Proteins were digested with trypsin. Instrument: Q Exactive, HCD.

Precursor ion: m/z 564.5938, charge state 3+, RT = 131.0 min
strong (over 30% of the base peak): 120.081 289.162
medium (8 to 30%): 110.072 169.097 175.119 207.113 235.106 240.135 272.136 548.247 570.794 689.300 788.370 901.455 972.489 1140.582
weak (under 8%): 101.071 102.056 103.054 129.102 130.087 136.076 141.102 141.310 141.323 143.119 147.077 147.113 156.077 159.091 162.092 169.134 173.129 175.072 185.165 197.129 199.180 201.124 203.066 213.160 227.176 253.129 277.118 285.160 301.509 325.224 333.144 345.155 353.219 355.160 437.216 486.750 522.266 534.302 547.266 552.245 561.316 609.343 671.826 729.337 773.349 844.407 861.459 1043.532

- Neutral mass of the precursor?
  1690.760 Da, obtained as 3 × (m/z − 1.00728).

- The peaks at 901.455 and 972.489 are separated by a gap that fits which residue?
  Difference 71.034, in line with alanine (A) (residue mass 71.037).

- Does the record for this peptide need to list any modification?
  No.

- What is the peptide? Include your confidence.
  - FSDSDPAAIVHDFDR	0.99

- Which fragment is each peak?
  y1 = 175.119, y3 = 437.216, y4 = 552.245, y5 = 689.300, y5^2 = 345.155, y6 = 788.370, y7 = 901.455, y8 = 972.489, y8^2 = 486.750, y9 = 1043.532, y9^2 = 522.266, y10 = 1140.582, y10^2 = 570.794, y12^2 = 671.826, y13^2 = 729.337, b2 = 235.106, y2-18 = 272.136, a2 = 207.113, PA-28 internal = 141.102, PA internal = 169.097, SD-28 internal = 175.072, IV-28 internal = 185.165, SD internal = 203.066, IV internal = 213.160, PAA internal = 240.135, PAAI internal = 353.219, DPAA internal = 355.160, Imm-H = 110.072, Imm-F = 120.081

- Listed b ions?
  b2.